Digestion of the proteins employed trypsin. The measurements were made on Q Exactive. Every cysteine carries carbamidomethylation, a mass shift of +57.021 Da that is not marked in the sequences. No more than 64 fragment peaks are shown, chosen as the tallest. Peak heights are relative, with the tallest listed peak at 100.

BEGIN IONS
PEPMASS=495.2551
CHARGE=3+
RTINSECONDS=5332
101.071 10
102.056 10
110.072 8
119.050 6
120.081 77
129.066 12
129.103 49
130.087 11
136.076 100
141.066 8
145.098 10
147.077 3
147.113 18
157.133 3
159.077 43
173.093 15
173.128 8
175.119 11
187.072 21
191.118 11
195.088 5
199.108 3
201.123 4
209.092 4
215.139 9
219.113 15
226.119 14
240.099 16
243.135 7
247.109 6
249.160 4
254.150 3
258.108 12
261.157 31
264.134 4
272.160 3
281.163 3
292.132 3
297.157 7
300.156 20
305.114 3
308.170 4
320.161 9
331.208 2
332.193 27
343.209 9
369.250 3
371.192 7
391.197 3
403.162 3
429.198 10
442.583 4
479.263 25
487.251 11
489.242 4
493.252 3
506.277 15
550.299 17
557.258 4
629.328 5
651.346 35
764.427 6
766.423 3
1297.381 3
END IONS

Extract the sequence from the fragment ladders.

For the precursor at m/z 495.2551 in charge state 3+, the neutral mass is 1482.743 Da.

y-ion series, C-terminus onward, starting at 19.018 (water plus a proton):
y1 147.113: +128.095 = K
y2 261.157: +114.044 = N
y3 332.193: +71.036 = A
y4 479.263: +147.070 = F
y5 550.299: +71.036 = A
y6 651.346: +101.047 = T
y7 764.427: +113.081 = L/I
Step from the last y ion to MH+: 719.32 = a gap of unknown composition

b ions in order from the N-terminus, measured from a proton (1.007):
b(n) 187.072: +186.065 = a gap that may be W, or A + D, or E + G (this step gives no order)
b(n) 300.156: +113.084 = L/I
b(n) 429.198: +129.042 = E
b(n) 557.258: +128.060 = Q

From b 557.258, y 764.427 and the neutral mass: 163.07 = Y

So far the sequence reads <186.065>LEQYLTAFANK, with masses in place of the unread parts. Any L could be I.

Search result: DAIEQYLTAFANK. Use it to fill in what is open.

Gap 186.065 -> DA (186.064)
Total: 1482.735 Da calculated, 1482.743 Da from the precursor.

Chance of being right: 0.99
Fragment ions:
  101.07 imm Q
  102.06 imm E
  120.08 imm F
  129.10 y1-H2O
  130.09 y1-NH3
  136.08 imm Y
  145.10 int. TA-CO
  147.11 y1
  159.08 a2
  173.09 int. TA
  187.07 b2
  191.12 int. AF-CO
  215.14 int. LT
  219.11 int. AF
  240.10 int. EQ-H2O
  243.14 int. IE
  258.11 int. EQ
  261.16 y2
  264.13 int. QY-CO
  272.16 a3
  292.13 int. QY
  300.16 b3
  320.16 int. TAF
  332.19 y3
  371.19 int. IEQ
  391.20 int. TAFA
  429.20 b4
  479.26 y4
  550.30 y5
  557.26 b5
  651.35 y6
  764.43 y7